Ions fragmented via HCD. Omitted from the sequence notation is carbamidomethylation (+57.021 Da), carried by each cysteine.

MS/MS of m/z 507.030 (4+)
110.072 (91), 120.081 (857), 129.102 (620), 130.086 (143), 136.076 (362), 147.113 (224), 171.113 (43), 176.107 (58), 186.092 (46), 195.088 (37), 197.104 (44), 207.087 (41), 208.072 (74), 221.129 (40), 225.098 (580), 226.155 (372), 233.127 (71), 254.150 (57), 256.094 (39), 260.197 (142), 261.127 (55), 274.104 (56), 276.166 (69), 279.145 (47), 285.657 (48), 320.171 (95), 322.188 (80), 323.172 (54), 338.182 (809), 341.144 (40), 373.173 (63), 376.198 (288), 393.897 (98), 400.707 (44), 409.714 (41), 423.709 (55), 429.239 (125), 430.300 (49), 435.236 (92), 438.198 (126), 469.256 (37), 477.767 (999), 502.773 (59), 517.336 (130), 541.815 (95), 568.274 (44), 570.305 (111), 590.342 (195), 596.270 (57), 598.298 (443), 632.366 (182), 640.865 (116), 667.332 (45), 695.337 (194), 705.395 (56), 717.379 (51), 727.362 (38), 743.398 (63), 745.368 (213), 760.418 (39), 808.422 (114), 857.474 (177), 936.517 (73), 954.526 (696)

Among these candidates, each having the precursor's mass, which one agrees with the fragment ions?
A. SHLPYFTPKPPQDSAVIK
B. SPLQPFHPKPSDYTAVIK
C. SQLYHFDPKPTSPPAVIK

The peptide is SHLPYFTPKPPQDSAVIK (A). Ion matches (b and y): 20 for A, 3 for B and 3 for C.

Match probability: 90%
Assignments: 110.072 -> imm(H) | 120.081 -> imm(F) | 129.102 -> y1-H2O | 130.086 -> y1-NH3 | 136.076 -> imm(Y) | 147.113 -> y1 | 171.113 -> internal AV | 197.104 -> a2 | 207.087 -> b2-H2O | 225.098 -> b2 | 226.155 -> internal PK | 256.094 -> internal DSA-H2O | 260.197 -> y2 | 274.104 -> internal DSA | 320.171 -> b3-H2O | 323.172 -> internal PPQ | 338.182 -> b3 | 341.144 -> internal PQD | 373.173 -> internal DSAV | 393.897 -> y11+++ | 423.709 -> b7++ | 429.239 -> y8++ | 430.300 -> y4 | 435.236 -> b4 | 438.198 -> internal PPQD | 469.256 -> y9-NH3++ | 477.767 -> y9++ | 502.773 -> parent-NH3++++ | 517.336 -> y5 | 541.815 -> y10++ | 570.305 -> a5 | 590.342 -> y11++ | 596.270 -> internal PPQDSA | 598.298 -> b5 | 632.366 -> y6 | 640.865 -> y12++ | 705.395 -> y13-H2O++ | 727.362 -> b6-H2O | 743.398 -> y7-NH3 | 745.368 -> b6 | 760.418 -> y7 | 857.474 -> y8 | 936.517 -> y9-H2O | 954.526 -> y9